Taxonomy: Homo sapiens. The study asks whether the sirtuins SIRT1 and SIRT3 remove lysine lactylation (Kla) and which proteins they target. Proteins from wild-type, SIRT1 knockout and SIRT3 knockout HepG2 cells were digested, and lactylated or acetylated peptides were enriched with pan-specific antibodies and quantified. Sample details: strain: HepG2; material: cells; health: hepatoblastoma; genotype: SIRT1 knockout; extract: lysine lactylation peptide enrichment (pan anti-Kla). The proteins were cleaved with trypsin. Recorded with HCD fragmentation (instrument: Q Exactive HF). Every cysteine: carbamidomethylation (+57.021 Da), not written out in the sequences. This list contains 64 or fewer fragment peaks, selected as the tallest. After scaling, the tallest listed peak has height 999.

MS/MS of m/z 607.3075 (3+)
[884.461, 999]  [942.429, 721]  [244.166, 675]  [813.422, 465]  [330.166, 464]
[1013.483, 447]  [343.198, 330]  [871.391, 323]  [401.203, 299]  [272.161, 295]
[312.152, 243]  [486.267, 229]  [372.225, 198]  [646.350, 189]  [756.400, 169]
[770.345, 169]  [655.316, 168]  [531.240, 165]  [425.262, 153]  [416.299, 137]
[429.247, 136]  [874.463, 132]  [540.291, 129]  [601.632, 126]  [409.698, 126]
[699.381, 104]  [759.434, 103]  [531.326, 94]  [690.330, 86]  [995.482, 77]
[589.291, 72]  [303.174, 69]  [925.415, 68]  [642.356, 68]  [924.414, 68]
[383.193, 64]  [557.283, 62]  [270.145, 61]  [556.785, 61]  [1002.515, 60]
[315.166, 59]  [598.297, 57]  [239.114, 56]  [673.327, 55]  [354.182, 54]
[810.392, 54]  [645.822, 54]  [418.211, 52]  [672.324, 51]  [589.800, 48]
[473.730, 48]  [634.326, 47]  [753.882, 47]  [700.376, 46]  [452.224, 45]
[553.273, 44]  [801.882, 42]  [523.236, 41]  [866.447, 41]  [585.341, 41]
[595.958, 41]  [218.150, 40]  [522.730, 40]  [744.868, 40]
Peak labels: 416.299 = y3 +LKR, 531.326 = y4 +D, 646.350 = y5 +D, 759.434 = y6 +I, 874.463 = y7 +D, 1002.515 = y8 +Q, 634.326 = y10++ +HQ, 810.392 = y13++ +NHT, 315.166 = b2 +K(lac)N, 452.224 = b3 +H, 553.273 = b4 +T, 690.330 = b5 +H, 409.698 = b6++ +Q, 473.730 = b7++ +Q, 531.240 = b8++ +D, 556.785 = y9-H2O++, 557.283 = y9-NH3++, 744.868 = y12-NH3++, 801.882 = y13-NH3++, 672.324 = b5-H2O, 522.730 = b8-NH3++, 601.632 = prec-NH3+++, 523.236 = b8-NH3++ isotope
First choice: K(lac)NHTHQQDIDDLKR
Conf.: 0.90
Monoisotopic mass: 1818.8973 Da | Explained intensity: 19% | Backbone bonds with an ion: 11 of 13 | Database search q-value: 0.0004 | Organism: Homo sapiens | Order not shown by the fragments: L12-R14